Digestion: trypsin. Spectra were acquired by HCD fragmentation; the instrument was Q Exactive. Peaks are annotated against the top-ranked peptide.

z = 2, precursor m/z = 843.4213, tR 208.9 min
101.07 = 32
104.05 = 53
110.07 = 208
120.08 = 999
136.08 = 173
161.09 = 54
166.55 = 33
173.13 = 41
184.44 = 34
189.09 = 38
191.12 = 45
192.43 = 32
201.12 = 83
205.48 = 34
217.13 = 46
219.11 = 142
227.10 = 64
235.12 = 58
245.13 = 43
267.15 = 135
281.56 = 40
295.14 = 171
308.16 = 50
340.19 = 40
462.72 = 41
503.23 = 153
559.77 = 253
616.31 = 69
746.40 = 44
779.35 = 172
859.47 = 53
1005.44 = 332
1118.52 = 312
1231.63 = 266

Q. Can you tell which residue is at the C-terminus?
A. A (alanine).

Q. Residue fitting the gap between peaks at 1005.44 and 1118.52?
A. That is a gap of 113.08, so it matches leucine or isoleucine (L/I) (residue mass 113.08).

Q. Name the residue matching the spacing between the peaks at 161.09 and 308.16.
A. Observed 147.07, residue mass 147.07, matched to phenylalanine (F).

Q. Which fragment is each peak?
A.
110.07,immonium H
120.08,immonium F
136.08,immonium Y
161.09,y2
191.12,int FA-28
219.11,int FA
227.10,int PE
235.12,b2
267.15,int FF-28
295.14,int FF
308.16,y3
340.19,int PEL
503.23,b8^2
559.77,b9^2
616.31,b10^2
779.35,b6
1005.44,b8
1118.52,b9
1231.63,b10

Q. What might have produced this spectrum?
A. HPYFYAPELLFFAA
Probability correct: 99%